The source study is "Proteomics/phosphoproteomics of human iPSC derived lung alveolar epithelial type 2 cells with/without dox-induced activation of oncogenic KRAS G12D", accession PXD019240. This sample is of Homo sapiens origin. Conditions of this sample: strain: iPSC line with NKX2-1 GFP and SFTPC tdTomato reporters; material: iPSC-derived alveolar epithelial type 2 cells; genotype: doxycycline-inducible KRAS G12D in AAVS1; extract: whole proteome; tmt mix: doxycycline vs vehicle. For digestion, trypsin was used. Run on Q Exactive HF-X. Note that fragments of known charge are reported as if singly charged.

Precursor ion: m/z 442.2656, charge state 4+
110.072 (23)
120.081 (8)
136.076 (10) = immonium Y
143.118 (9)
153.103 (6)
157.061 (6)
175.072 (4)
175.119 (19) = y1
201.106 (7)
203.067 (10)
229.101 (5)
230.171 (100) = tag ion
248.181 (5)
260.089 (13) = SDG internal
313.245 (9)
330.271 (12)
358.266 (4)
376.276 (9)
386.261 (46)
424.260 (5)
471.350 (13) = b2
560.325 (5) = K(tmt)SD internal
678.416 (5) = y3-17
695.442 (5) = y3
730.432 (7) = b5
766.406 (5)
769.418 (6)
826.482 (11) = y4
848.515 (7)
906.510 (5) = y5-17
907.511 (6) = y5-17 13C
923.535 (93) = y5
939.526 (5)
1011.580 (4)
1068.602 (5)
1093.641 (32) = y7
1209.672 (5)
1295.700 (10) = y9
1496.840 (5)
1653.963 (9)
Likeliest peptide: LK(tmt)SDGIPMYK(tmt)R [99%]
PTMs: a TMT 6/10/11-plex tag on K2 and a TMT 6/10/11-plex tag on K10; Monoisotopic mass: 1765.0326 Da; Matched intensity: 61%; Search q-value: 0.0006; Protein: Testin (TES, Q9UGI8); Protein positions: 79-89; Precursor neutral mass: 1765.033 Da; Residues whose order the peaks leave open: L1-K2, S3-D4, Y9-K10